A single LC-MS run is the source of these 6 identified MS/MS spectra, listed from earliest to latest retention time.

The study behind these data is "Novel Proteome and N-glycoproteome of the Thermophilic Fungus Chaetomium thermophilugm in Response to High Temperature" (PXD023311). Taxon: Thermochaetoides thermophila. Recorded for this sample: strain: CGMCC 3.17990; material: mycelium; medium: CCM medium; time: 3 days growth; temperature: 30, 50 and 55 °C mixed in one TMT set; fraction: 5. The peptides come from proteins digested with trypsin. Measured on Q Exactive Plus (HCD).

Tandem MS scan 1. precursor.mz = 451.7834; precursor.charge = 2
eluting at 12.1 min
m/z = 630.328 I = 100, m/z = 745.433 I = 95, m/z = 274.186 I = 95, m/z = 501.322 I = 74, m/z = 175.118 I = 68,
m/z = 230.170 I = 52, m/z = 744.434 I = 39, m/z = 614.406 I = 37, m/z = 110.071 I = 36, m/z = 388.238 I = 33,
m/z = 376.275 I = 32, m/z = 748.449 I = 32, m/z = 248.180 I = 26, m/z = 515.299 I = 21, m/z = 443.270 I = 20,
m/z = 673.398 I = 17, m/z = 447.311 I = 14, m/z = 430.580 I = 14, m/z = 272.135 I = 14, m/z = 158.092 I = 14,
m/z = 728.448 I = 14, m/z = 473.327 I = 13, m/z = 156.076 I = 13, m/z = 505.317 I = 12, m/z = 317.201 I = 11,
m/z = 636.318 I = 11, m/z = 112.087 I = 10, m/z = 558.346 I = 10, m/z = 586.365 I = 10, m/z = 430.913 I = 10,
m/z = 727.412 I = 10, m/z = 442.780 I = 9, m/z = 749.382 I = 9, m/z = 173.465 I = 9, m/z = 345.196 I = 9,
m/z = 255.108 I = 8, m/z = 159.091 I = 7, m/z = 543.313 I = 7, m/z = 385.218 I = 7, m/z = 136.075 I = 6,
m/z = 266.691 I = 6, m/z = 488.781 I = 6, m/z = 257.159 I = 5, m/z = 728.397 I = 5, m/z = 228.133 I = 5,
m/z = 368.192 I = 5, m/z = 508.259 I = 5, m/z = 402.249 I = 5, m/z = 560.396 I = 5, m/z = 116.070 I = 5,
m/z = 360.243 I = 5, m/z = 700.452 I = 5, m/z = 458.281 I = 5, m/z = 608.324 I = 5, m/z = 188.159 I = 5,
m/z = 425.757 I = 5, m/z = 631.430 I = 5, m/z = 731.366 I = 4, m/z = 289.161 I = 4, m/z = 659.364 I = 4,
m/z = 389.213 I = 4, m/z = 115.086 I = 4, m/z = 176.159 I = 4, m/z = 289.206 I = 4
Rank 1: [+229.1629]-SAILGGR
Confidence in the match: 0.85
Other possibilities: -
PTMs: a TMT 6/10/11-plex tag on the N-terminus; Formula: C36[13C]4H72N11[15N]O11
Assignments:
b3: 501.322
y1: 175.118
tag ion: 230.170
b4: 614.406
b2: 388.238
precursor-NH3^2: 443.270
y3-NH3: 272.135
y1-NH3: 158.092
b6: 728.448
a3: 473.327
b1: 317.201
Imm-R-NH3: 112.087
y6: 586.365
precursor-H2O^2: 442.780
y4-NH3: 385.218
internal LGG: 228.133
y4: 402.249
a2: 360.243
a6: 700.452
y3: 289.161
a1: 289.206

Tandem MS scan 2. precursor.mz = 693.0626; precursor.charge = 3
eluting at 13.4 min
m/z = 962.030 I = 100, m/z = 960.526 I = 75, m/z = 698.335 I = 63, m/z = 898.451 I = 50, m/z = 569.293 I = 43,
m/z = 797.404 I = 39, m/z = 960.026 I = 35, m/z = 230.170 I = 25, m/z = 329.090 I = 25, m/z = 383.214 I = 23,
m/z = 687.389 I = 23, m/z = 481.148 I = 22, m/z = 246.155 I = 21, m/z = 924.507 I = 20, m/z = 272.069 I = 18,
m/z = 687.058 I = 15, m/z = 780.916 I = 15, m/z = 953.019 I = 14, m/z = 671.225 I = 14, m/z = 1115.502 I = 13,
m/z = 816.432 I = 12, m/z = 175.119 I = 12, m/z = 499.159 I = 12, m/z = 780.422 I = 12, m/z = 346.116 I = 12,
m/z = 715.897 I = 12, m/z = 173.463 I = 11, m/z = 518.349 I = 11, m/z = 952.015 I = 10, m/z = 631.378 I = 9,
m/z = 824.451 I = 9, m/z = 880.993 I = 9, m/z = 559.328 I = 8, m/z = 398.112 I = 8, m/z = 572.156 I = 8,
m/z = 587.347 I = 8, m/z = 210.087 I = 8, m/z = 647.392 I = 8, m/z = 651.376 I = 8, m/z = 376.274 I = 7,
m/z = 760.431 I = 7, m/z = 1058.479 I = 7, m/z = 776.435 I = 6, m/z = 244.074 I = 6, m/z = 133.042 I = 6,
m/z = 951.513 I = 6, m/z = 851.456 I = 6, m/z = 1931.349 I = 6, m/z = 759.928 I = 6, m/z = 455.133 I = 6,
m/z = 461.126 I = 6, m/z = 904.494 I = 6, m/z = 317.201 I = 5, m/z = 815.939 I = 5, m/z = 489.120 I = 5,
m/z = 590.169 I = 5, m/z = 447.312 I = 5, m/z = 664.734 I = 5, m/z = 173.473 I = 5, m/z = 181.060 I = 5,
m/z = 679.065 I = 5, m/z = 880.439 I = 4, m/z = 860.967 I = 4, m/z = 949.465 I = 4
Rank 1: [+229.1629]-SIEQEK[+229.1629]QEEAAK[+229.1629]
Confidence in the match: 0.99
Other possibilities: -
PTMs: a TMT 6/10/11-plex tag on the N-terminus, a TMT 6/10/11-plex tag on K6 and a TMT 6/10/11-plex tag on K12; Formula: C81[13C]12H156N19[15N]3O30
Assignments:
tag ion: 230.170
b4: 687.389
precursor-H2O^3: 687.058
b9^2 M+1: 780.916
b5: 816.432
b9^2: 780.422
b8^2: 715.897
y3: 518.349
y7^2: 631.378
y10^2: 824.451
y11^2: 880.993
b3: 559.328
b6^2: 587.347
y4: 647.392
b7^2: 651.376
y1: 376.274
y9^2 M+1: 760.431
y5: 776.435
b11^2: 851.456
y9^2: 759.928
y6: 904.494
b1: 317.201
b10^2: 815.939
y2: 447.312

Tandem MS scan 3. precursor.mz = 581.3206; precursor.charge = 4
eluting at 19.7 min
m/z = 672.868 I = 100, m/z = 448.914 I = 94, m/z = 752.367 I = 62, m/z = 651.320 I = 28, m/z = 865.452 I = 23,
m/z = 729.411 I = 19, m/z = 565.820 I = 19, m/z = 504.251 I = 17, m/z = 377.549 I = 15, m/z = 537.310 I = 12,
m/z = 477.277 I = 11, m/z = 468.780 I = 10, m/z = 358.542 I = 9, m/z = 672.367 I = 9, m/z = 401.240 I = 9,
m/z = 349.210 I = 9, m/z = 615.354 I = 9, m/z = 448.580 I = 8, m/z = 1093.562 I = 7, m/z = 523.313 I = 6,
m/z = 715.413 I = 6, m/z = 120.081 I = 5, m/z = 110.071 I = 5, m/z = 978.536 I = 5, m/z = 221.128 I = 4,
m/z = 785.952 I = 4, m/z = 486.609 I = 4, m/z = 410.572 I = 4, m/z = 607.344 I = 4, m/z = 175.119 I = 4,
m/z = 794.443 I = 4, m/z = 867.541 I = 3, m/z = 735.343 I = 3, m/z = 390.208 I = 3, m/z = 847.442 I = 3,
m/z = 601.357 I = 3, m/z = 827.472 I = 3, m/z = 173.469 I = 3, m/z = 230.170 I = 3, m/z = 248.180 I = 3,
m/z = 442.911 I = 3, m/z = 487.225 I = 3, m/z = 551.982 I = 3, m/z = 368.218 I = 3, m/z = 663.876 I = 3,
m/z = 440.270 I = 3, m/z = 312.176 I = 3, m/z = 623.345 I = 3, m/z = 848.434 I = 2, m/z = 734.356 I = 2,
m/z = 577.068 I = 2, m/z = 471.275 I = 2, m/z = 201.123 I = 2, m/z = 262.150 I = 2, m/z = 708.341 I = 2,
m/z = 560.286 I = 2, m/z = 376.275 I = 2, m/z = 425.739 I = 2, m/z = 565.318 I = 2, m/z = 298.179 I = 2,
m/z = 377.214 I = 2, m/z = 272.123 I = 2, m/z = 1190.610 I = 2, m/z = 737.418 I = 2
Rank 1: [+229.1629]-K[+229.1629]YEGHGVDILTFNQSR
Confidence in the match: 0.99
Other possibilities: -
PTMs: a TMT 6/10/11-plex tag on the N-terminus and a TMT 6/10/11-plex tag on K1; Formula: C98[13C]8H166N26[15N]2O30
Assignments:
b8^2: 672.868
b8^3: 448.914
y6: 752.367
y5: 651.320
y7: 865.452
b9^2: 729.411
b6^2: 565.820
y4: 504.251
b6^3: 377.549
b5^2: 537.310
b4^2: 468.780
b5^3: 358.542
b7^2: 615.354
y9: 1093.562
Imm-F: 120.081
Imm-H: 110.071
y8: 978.536
b10^2: 785.952
b9^3: 486.609
b7^3: 410.572
y1: 175.119
y6-NH3: 735.343
y3: 390.208
y7-H2O: 847.442
b11-H2O^2: 827.472
tag ion: 230.170
y4-NH3: 487.225
b3^2: 440.270
y6-H2O: 734.356
precursor-NH3^4: 577.068
y2: 262.150
internal GVD: 272.123

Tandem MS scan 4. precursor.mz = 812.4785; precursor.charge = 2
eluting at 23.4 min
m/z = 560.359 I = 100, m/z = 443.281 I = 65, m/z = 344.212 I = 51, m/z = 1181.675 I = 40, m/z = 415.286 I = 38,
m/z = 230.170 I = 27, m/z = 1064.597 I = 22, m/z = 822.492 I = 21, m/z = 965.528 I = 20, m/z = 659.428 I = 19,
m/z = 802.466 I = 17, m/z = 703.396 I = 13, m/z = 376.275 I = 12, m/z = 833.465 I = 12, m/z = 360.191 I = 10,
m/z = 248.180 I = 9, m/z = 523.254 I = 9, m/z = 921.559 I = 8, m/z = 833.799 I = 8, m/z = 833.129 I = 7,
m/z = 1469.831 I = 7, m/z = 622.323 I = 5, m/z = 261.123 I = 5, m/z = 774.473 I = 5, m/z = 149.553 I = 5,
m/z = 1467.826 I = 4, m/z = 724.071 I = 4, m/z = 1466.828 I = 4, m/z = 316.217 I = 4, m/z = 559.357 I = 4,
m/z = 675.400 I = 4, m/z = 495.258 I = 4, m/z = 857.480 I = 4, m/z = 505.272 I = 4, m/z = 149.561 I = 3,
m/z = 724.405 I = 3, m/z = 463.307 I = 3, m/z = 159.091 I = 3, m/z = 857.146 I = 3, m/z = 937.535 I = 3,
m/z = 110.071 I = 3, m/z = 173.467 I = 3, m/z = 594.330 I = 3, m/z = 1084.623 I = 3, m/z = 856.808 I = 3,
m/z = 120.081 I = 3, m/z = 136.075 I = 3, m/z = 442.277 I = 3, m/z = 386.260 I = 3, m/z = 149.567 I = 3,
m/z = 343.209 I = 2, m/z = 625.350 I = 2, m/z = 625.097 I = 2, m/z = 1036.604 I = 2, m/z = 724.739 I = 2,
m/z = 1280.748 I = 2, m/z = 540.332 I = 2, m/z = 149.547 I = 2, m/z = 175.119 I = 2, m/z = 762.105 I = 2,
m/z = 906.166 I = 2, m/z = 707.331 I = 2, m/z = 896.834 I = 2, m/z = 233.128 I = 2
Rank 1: [+229.1629]-NVPYVYVPSK[+229.1629]
Confidence in the match: 0.99
Other possibilities: -
PTMs: a TMT 6/10/11-plex tag on the N-terminus and a TMT 6/10/11-plex tag on K10; Formula: C72[13C]8H124N14[15N]2O19
Assignments:
y3: 560.359
b2: 443.281
b1: 344.212
y8: 1181.675
a2: 415.286
tag ion: 230.170
b7: 1064.597
y5: 822.492
b6: 965.528
y4: 659.428
b5: 802.466
b4: 703.396
y1: 376.275
internal VPY: 360.191
internal PYVY: 523.254
y6: 921.559
internal PYVYV: 622.323
internal PY: 261.123
a5: 774.473
a1: 316.217
a4: 675.400
y2: 463.307
a6: 937.535
y7: 1084.623
Imm-Y: 136.075
a7: 1036.604
y9: 1280.748
b3: 540.332
internal PY-CO: 233.128

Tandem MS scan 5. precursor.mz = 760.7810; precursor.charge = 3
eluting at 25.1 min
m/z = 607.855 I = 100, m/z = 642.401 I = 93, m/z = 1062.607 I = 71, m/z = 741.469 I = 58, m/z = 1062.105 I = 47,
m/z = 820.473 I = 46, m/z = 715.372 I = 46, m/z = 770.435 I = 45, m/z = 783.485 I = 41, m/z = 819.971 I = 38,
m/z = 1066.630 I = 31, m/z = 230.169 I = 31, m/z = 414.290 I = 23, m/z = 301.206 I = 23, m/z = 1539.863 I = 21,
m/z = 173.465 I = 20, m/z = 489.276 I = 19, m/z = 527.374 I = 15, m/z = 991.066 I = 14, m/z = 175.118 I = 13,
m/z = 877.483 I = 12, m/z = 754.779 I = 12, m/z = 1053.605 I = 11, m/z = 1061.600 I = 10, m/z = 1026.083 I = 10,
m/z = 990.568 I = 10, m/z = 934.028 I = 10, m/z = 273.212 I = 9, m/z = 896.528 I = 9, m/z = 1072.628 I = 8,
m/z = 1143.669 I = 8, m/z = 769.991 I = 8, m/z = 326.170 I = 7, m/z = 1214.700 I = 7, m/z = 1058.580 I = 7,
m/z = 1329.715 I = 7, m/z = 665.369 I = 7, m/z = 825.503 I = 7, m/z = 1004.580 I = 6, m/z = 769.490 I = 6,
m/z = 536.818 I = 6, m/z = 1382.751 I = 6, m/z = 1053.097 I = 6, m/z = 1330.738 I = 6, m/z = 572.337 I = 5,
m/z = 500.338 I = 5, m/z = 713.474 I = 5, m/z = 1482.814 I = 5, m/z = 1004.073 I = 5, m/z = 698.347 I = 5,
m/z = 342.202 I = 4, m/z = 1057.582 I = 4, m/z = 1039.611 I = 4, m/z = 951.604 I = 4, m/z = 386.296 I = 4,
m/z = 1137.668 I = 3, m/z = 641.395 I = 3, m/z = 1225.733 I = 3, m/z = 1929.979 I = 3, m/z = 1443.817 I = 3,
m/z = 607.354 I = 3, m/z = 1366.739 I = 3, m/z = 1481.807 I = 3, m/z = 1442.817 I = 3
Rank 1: [+229.1629]-ALIDVPLDAAK[+229.1629]PETGGVR
Confidence in the match: 0.99
Other possibilities: -
PTMs: a TMT 6/10/11-plex tag on the N-terminus and a TMT 6/10/11-plex tag on K11; Formula: C96[13C]8H176N24[15N]2O30
Assignments:
y10^2: 607.855
b4: 642.401
b5: 741.469
y14^2 M+1: 820.473
y7: 715.372
y13^2: 770.435
b11^2: 783.485
y14^2: 819.971
b8: 1066.630
tag ion: 230.169
b2: 414.290
b1: 301.206
y13: 1539.863
y5: 489.276
b3: 527.374
y17^2 M+1: 991.066
y1: 175.118
y15^2: 877.483
precursor-H2O^3: 754.779
b17^2: 1053.605
y17^2: 990.568
y16^2: 934.028
a1: 273.212
b13^2: 896.528
y8: 1072.628
y9: 1143.669
internal PLD: 326.170
y10: 1214.700
y11^2: 665.369
internal PLDAAK[+229.1629]: 825.503
b16^2 M+1: 1004.580
y8^2: 536.818
y9^2: 572.337
internal AAK[+229.1629]: 500.338
a5: 713.474
b16^2: 1004.073
y7-NH3: 698.347
internal LID: 342.202
b7: 951.604
a2: 386.296
b9: 1137.668
y12 M+1: 1443.817
y12: 1442.817

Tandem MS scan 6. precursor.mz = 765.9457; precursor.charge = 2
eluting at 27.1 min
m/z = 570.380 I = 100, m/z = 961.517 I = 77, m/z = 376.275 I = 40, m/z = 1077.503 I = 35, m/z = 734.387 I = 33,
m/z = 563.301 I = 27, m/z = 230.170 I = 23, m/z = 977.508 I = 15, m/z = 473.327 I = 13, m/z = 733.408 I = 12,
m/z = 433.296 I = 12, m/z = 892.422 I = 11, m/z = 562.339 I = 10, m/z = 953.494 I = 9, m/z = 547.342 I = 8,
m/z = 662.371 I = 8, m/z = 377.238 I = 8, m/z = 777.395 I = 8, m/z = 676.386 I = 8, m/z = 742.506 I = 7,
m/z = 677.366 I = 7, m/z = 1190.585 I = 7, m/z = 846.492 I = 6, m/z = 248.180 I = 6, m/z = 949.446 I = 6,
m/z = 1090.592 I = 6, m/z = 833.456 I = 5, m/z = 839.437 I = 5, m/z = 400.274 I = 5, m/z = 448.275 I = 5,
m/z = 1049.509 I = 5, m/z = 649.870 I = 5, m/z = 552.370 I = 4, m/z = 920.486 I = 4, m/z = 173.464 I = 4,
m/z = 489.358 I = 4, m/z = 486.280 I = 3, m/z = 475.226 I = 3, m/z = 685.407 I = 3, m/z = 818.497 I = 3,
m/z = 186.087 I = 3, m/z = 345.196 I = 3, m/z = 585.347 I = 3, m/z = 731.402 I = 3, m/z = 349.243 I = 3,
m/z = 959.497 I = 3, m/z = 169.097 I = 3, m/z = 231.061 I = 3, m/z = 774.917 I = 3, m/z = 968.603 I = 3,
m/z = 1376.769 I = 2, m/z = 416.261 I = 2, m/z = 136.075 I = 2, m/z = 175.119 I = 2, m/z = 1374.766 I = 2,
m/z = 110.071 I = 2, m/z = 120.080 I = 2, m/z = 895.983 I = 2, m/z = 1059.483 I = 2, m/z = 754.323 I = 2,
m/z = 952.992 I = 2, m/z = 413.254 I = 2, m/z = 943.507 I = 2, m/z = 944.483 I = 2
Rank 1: [+229.1629]-FADLGIDPPK[+229.1629]
Confidence in the match: 0.99
Other possibilities: -
PTMs: a TMT 6/10/11-plex tag on the N-terminus and a TMT 6/10/11-plex tag on K10; Formula: C66[13C]8H117N13[15N]2O19
Assignments:
y3: 570.380
b7: 961.517
y1: 376.275
b3: 563.301
tag ion: 230.170
y2: 473.327
b5: 733.408
b1: 377.238
b4: 676.386
b6: 846.492
b2: 448.275
y3-H2O: 552.370
y4: 685.407
a6: 818.497
a1: 349.243
y7: 968.603
Imm-F: 120.080
b7-H2O: 943.507